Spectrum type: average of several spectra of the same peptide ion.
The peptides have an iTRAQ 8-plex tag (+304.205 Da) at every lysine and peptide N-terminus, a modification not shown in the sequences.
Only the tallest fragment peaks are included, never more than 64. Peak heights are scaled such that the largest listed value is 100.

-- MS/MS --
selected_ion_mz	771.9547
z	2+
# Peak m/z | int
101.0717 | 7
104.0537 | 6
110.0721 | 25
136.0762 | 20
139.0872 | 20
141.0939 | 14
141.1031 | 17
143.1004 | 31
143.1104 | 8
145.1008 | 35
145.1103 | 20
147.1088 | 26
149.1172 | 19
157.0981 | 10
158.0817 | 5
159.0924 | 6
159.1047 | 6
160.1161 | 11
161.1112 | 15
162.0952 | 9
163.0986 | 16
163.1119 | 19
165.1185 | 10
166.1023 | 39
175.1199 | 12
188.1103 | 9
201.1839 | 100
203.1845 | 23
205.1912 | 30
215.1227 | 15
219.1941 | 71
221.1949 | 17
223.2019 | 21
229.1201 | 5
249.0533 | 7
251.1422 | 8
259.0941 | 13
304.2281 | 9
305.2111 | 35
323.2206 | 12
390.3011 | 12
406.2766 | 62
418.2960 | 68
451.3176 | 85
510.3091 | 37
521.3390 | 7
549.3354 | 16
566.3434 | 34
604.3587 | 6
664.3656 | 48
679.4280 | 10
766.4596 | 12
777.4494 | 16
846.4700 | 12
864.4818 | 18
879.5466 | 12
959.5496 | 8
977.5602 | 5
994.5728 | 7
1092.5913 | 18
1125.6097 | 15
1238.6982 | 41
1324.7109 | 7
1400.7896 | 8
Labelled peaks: 451.32 is y(1), 566.34 is y(2), 679.43 is y(3), 766.46 is y(4), 879.55 is y(5), 994.57 is y(6), 1125.61 is y(7), 418.30 is b(1), 549.34 is b(2), 664.37 is b(3), 777.45 is b(4), 864.48 is b(5), 977.56 is b(6), 1092.59 is b(7), 846.47 is b(5)-H2O, 959.55 is b(6)-H2O, 390.30 is a(1), 521.34 is a(2), 104.05 is Imm-M, 305.21 is intact tag
Proposed peptide: LMDLSIN(deam)K
How sure: 0.99
Not ruled out: none
Molecular formula: C54[13C]14H119N15[15N]2O20S; Monoisotopic mass: 1541.8948 Da; Share of listed intensity explained: 33%; Cleavages seen: 7 of 7

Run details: Origin (species): Escherichia coli. The spectra were recorded with HCD fragmentation.